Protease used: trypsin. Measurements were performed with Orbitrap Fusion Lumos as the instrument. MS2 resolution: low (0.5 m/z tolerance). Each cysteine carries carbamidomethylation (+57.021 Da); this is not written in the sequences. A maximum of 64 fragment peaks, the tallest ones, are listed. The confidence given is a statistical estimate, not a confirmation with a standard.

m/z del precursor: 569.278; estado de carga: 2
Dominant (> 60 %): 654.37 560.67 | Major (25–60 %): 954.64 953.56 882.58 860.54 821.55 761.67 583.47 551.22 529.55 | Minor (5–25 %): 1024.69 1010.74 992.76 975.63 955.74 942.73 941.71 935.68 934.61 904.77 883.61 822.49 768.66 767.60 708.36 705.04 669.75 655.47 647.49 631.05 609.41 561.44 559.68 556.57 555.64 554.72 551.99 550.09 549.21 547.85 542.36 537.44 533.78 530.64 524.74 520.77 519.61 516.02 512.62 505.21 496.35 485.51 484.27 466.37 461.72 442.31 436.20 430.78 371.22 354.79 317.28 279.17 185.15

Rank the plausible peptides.
IAADLASM[Oxidation]DSK (prob. 99%)

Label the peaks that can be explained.
496.35 y4 | 583.47 y5 +S | 654.37 y6 +A | 767.60 y7 +L | 882.58 y8 +D | 953.56 y9 +A | 1024.69 y10 +A | 185.15 b2 +IA | 371.22 b4 +AD | 484.27 b5 +L | 555.64 b6 +A | 904.77 b9 +SM[Oxidation]D | 466.37 b5-H2O | 537.44 b6-H2O | 560.67 precursor-H2O 2+ | 655.47 y6 isotope | 768.66 y7 isotope | 883.61 y8 isotope